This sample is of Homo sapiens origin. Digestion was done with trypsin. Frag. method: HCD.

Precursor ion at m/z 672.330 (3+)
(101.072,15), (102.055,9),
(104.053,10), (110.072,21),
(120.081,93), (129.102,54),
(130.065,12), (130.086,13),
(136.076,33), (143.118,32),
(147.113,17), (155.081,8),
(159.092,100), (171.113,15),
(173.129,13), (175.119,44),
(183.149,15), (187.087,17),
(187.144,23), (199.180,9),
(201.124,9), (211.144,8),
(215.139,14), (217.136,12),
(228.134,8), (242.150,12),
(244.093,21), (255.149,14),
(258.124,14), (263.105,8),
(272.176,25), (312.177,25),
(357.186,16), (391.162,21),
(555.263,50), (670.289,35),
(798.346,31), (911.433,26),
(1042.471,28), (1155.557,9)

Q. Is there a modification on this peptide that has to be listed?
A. The answer is yes: deamidation on N12.

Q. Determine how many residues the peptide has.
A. Residue count: 16.

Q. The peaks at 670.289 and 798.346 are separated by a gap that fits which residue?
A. Observed 128.057, residue mass 128.059, matched to glutamine (Q).

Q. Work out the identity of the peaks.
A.
| m/z | ion |
|---|---|
| 101.07 | immonium Q |
| 102.06 | immonium E |
| 104.05 | immonium M |
| 110.07 | immonium H |
| 120.08 | immonium F |
| 143.12 | a(2) |
| 159.09 | immonium W |
| 171.11 | b(2) |
| 175.12 | y(1) |
| 242.15 | int IQ |
| 244.09 | int QD |
| 258.12 | int AW |
| 263.11 | int DF |
| 312.18 | y(2) |
| 391.16 | y(6)-NH3(2+) |
| 555.26 | y(4) |
| 670.29 | y(5) |
| 798.35 | y(6) |
| 911.43 | y(7) |
| 1042.47 | y(8) |
| 1155.56 | y(9) |

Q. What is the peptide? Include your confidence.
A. VAWIQDFIMLQN[+0.9840]NEHR (prob. 95%)

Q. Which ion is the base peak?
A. Assignment for m/z 159.092: immonium W, i.e. the immonium ion of tryptophan.

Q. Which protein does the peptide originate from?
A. Cathepsin W (CTSW, P56202), residues 234 to 249.

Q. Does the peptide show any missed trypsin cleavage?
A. None present.